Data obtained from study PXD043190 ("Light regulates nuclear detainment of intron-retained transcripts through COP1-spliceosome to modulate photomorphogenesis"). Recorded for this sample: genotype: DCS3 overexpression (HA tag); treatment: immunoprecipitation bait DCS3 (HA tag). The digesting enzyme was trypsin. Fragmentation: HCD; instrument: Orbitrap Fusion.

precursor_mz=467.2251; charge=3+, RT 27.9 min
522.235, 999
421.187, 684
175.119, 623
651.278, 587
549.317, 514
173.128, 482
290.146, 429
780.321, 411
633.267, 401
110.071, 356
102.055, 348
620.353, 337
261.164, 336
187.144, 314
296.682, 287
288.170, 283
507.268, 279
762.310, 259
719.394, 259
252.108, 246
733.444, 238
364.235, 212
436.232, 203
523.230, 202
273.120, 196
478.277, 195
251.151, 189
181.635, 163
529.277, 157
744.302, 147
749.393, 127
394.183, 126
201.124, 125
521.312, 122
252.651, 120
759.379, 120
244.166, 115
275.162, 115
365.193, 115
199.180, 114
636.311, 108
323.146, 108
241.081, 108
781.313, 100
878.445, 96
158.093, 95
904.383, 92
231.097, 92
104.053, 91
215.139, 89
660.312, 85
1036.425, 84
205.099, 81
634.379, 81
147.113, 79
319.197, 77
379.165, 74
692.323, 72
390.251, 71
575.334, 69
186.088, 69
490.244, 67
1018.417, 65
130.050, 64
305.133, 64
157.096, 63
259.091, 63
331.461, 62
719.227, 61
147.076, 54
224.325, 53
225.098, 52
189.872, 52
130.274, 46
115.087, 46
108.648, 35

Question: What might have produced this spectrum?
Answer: ILHNAAEETMDR, probability 99%

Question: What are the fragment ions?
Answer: 175.119 = y1; 290.146 = y2; 421.187 = y3; 522.235 = y4; 651.278 = y5; 780.321 = y6; 364.235 = b3; 478.277 = b4; 549.317 = b5; 275.162 = b5²⁺; 620.353 = b6; 749.393 = b7; 878.445 = b8; 490.244 = b9²⁺; 158.093 = y1-NH3; 273.120 = y2-NH3; 633.267 = y5-H2O; 762.310 = y6-H2O; 904.383 = y8-H2O; 1018.417 = y9-H2O; 199.180 = a2; 186.088 = NA internal; 231.097 = ET internal; 241.081 = EE-H2O internal; 251.151 = LH internal; 252.108 = HN internal; 259.091 = EE internal; 323.146 = HNA internal; 365.193 = LHN internal; 394.183 = HNAA internal; 436.232 = LHNA internal; 102.055 = imm E; 104.053 = imm M; 110.071 = imm H

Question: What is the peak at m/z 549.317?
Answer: The peak at m/z 549.317 is assigned to b5, which represents the first 5 residues (ILHNA), charge 1+.

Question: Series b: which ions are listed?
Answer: b3, b4, b5, b6, b7, b8 and b9.

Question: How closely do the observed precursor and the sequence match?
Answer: The expected m/z is 467.2260, making the error -1.9 ppm.

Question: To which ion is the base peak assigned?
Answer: The ion observed at m/z 522.235 is y4. It represents the last 4 residues (TMDR), charge 1+.